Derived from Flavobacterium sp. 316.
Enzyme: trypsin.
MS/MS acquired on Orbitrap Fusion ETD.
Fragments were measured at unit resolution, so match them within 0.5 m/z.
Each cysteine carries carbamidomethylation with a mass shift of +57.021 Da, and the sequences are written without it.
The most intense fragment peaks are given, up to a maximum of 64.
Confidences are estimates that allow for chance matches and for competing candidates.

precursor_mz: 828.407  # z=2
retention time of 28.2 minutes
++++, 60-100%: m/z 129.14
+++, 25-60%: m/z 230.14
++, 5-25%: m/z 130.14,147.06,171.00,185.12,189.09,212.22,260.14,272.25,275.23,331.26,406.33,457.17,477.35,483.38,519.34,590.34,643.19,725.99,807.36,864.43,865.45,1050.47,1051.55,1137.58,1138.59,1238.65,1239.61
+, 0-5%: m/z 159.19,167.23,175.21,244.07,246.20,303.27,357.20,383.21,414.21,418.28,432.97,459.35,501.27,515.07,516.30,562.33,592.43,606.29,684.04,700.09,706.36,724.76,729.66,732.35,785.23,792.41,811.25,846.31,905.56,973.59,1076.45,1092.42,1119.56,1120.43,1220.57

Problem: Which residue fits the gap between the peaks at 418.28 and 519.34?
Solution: Delta = 101.06; match: threonine (T) (residue mass 101.05).

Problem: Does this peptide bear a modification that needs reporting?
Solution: Negative.

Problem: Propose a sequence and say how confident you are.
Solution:
1) STTKTSWGTNDAMKK, 99%

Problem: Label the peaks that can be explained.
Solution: 129.14 = y1-H2O+; 147.06 = y1+; 159.19 = imm W; 189.09 = b2+; 230.14 = y4-H2O++; 272.25 = b3-H2O+; 275.23 = y2+; 406.33 = y3+; 418.28 = b4+; 459.35 = y4-H2O+; 477.35 = y4+; 501.27 = b5-H2O+; 519.34 = b5+; 592.43 = y5+; 606.29 = b6+; 684.04 = y12++; 706.36 = y6+; 792.41 = b7+; 807.36 = y7+; 864.43 = y8+; 865.45 = y8+ isotope; 1050.47 = y9+; 1051.55 = y9+ isotope; 1119.56 = y10-H2O+; 1120.43 = y10-NH3+; 1137.58 = y10+; 1138.59 = y10+ isotope; 1220.57 = y11-H2O+; 1238.65 = y11+

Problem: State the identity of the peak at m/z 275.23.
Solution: It is y2+ at m/z 275.23: the last 2 residues (KK), charge 1+.

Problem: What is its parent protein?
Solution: Pregnancy-associated plasma protein-A (SAMN02927916_2599, A0ABY0LUV4, Flavobacterium anhuiense), residues 148 to 162; number of other genes with the same peptide: 2.

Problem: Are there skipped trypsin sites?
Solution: No cut occurred after K4 and K14, so the count is 2.